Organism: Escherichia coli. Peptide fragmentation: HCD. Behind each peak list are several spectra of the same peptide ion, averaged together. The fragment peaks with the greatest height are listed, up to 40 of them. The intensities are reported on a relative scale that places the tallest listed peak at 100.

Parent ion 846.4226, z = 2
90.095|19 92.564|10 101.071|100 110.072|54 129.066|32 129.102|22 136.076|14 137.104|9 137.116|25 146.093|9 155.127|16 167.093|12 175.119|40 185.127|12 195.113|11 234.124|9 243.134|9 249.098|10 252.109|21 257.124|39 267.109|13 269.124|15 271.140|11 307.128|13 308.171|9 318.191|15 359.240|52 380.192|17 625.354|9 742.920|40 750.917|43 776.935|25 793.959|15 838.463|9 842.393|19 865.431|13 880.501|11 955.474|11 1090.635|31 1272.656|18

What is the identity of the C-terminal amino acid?
Lysine (K).

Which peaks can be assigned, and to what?
101.071 (a2); 110.072 (H immonium); 129.066 (b2); 136.076 (Y immonium); 137.116 (y1-H2O); 155.127 (y1); 257.124 (b3); 271.140 (int NVG); 308.171 (int GHL); 318.191 (y2); 625.354 (y5); 838.463 (y7); 1272.656 (y11)

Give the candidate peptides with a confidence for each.
GAQYPAEHNVGHLYK(+8) (prob. 99%)

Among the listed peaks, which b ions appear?
b2 and b3.

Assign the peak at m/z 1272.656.
m/z 1272.656 = y11; the last 11 residues (PAEHNVGHLYK), charge 1+.

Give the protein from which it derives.
Quinone-dependent D-lactate dehydrogenase (dld, P06149), residues 522 to 536.

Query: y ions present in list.
y1, y2, y5, y7 and y11.